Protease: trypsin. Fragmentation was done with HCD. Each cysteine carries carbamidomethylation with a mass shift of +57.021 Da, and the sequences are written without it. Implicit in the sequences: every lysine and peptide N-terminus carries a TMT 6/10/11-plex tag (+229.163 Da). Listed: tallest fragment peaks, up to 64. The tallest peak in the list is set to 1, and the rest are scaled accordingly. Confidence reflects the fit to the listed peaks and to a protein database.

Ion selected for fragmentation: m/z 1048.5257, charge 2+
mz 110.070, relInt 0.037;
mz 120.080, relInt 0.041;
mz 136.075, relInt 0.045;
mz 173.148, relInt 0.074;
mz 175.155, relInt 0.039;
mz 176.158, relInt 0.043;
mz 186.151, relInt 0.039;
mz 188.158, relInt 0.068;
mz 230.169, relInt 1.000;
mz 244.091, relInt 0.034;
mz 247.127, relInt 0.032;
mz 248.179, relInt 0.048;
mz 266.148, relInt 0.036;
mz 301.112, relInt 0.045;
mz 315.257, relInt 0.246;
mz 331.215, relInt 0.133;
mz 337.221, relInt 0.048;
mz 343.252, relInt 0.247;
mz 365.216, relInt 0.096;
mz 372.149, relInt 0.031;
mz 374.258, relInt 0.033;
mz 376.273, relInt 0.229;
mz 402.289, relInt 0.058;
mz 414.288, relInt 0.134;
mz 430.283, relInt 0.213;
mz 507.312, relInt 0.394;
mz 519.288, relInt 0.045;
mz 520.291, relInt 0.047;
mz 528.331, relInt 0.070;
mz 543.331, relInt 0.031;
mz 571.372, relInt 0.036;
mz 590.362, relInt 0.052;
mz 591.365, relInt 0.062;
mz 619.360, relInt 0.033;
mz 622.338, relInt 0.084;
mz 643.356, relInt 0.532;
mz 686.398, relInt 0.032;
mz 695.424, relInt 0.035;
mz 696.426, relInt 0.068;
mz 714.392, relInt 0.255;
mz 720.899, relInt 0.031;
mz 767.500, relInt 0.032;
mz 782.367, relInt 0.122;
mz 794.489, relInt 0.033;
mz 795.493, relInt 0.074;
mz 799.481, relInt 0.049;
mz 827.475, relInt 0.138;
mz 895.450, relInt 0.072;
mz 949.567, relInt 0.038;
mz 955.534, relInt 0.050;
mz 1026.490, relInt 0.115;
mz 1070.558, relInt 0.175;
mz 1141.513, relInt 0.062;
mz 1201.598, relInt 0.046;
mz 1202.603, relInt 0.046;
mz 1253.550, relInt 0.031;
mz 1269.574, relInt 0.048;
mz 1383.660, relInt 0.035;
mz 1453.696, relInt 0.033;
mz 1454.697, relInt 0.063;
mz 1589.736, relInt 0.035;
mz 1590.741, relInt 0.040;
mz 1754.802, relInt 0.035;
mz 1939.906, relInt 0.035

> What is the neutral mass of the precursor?
The value is 2095.037 Da, the product of (m/z − 1.00728) and 2.

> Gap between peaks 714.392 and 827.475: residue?
Gap of 113.083 observed, consistent with residue mass 113.084 for leucine or isoleucine (L/I).

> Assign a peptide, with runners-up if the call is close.
1. IANDAIQDMLCDMK (confidence 0.99)

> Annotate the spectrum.
230.17 (intact tag), 244.09 (int(QD)), 301.11 (int(AND)), 315.26 (a(1)), 343.25 (b(1)), 372.15 (int(ANDA)), 376.27 (y(1)), 414.29 (b(2)), 507.31 (y(2)), 528.33 (b(3)), 622.34 (y(3)), 643.36 (b(4)), 686.40 (a(5)), 714.39 (b(5)), 782.37 (y(4)), 799.48 (a(6)), 827.48 (b(6)), 895.45 (y(5)), 955.53 (b(7)), 1026.49 (y(6)), 1070.56 (b(8)), 1141.51 (y(7)), 1201.60 (b(9)), 1202.60 (b(9) isotope), 1269.57 (y(8)), 1453.70 (y(10)), 1589.74 (b(12)), 1590.74 (b(12) isotope)

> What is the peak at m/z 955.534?
m/z 955.534 is assigned as b(7), that is, the first 7 residues (IANDAIQ), charge 1+.

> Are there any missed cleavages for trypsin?
Count: 0.

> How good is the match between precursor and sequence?
That is an error of -7.1 ppm, since the calculated m/z is 1048.5332.

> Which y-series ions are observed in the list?
y1, y2, y3, y4, y5, y6, y7, y8 and y10.